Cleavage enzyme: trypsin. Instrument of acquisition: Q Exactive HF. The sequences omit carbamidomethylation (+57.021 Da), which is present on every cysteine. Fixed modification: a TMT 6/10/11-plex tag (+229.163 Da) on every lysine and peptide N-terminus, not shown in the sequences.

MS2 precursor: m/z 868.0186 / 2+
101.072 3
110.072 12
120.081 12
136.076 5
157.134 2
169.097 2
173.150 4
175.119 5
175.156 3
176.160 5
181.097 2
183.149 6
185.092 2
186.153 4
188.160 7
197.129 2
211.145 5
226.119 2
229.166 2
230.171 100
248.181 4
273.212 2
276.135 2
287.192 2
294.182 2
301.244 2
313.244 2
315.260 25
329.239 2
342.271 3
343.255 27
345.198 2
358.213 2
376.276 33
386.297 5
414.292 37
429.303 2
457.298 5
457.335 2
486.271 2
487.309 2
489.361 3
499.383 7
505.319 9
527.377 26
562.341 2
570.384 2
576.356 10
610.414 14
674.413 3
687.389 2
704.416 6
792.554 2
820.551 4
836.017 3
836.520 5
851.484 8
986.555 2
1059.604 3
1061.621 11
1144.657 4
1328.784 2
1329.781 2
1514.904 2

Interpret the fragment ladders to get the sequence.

Converting the precursor at m/z 868.0186 (2+) to neutral mass gives 1734.023 Da.

y ladder (C-terminus first), start = water + proton (19.018):
y1 376.276: +357.258 = K(+229.16)
y2 505.319: +129.043 = E
y3 576.356: +71.037 = A
y4 704.416: +128.060 = Q
y5 851.484: +147.068 = F
y7 1061.621: +210.137 = perhaps L/I + P (order unknown)
Taking the last y ion from MH+ leaves 673.41 = a gap (residues unknown)

The b ladder begins at 1.007 (a proton) and is read from the N-terminus:
b1 343.255: +342.248 = L/I with the terminal +229.16
b2 414.292: +71.037 = A
b3 527.377: +113.085 = L/I
b4 674.413: +147.036 = M(+15.99)

Putting the steps together: LALM[Oxidation]<210.137>FQAEK. This is not a full sequence. Read L as L or I.

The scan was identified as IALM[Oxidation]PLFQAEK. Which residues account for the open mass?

210.137 = PL (calculated 210.137)
Total: 1734.016 Da calculated, 1734.023 Da from the precursor.

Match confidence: 99%
Peak identities: 376.276: y(1); 505.319: y(2); 576.356: y(3); 704.416: y(4); 851.484: y(5); 1061.621: y(7); 343.255: b(1); 414.292: b(2); 527.377: b(3); 674.413: b(4); 487.309: y(2)-18; 687.389: y(4)-17; 1144.657: y(8)-64; 1328.784: y(10)-64; 610.414: b(4)-64; 820.551: b(6)-64; 315.260: a(1); 386.297: a(2); 499.383: a(3); 836.017: precursor-64^2; 183.149: int. PL-28; 211.145: int. PL; 276.135: int. FQ; 358.213: int. PLF; 486.271: int. PLFQ; 101.072: immonium Q; 120.081: immonium F; 230.171: whole tag; 836.520: precursor-64^2 13C; 1329.781: y(10)-64 13C